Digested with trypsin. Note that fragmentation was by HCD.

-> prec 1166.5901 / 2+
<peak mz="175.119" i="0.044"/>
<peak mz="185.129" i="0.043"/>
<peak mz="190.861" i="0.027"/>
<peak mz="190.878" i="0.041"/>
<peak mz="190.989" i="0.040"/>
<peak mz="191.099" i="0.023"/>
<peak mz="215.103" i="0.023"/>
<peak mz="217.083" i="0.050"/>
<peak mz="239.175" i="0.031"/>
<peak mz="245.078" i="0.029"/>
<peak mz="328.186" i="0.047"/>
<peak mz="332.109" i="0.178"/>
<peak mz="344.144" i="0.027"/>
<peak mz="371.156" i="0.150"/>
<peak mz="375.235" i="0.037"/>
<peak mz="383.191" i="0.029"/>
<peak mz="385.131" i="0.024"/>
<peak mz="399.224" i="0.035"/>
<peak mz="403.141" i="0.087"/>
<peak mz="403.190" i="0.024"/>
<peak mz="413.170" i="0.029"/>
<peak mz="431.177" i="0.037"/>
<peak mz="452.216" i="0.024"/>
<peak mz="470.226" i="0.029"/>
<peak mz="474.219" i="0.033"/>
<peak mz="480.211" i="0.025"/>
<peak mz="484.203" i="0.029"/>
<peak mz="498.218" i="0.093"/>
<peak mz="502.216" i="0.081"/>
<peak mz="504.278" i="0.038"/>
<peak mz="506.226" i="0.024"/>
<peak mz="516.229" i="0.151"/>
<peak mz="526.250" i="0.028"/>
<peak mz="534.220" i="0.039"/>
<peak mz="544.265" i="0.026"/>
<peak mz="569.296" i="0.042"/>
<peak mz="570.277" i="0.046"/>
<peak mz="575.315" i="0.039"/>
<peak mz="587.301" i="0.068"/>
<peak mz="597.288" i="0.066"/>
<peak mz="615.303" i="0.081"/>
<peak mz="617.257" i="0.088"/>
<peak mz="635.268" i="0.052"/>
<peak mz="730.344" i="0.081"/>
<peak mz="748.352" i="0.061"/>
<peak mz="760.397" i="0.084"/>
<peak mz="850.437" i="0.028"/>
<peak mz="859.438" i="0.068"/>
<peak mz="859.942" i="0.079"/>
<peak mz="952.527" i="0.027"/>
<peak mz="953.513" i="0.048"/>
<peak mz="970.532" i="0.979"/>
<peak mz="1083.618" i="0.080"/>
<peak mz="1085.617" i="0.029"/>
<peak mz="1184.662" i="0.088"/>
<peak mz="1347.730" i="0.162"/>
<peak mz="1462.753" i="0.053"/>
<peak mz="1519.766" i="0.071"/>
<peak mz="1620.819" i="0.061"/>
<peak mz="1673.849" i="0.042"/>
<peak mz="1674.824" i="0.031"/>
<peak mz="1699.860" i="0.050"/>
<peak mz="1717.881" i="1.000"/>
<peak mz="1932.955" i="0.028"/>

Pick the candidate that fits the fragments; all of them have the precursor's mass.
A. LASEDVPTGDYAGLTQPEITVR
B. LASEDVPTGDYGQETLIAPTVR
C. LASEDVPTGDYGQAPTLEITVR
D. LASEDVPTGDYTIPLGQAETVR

D: LASEDVPTGDYTIPLGQAETVR. The b and y ion matches total 13 for A, 13 for B, 13 for C and 17 for D.

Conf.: near certain, 99%
Fragment assignments:
175.12	y1
185.13	b2
215.10	int. DV
217.08	int. SE
245.08	int. ED
332.11	int. SED
344.14	int. EDV
371.16	int. PTGD
375.24	y3
383.19	b4-H2O
431.18	int. SEDV
498.22	b5-H2O
504.28	y4
516.23	b5
534.22	int. PTGDY
575.32	y5
587.30	a6
597.29	b6-H2O
615.30	b6
635.27	int. PTGDYT
760.40	y7
850.44	y16-H2O(2+)
859.44	y16(2+)
859.94	y16(2+) isotope
952.53	y9-H2O
953.51	y9-NH3
970.53	y9
1083.62	y10
1184.66	y11
1347.73	y12
1462.75	y13
1519.77	y14
1620.82	y15
1699.86	y16-H2O
1717.88	y16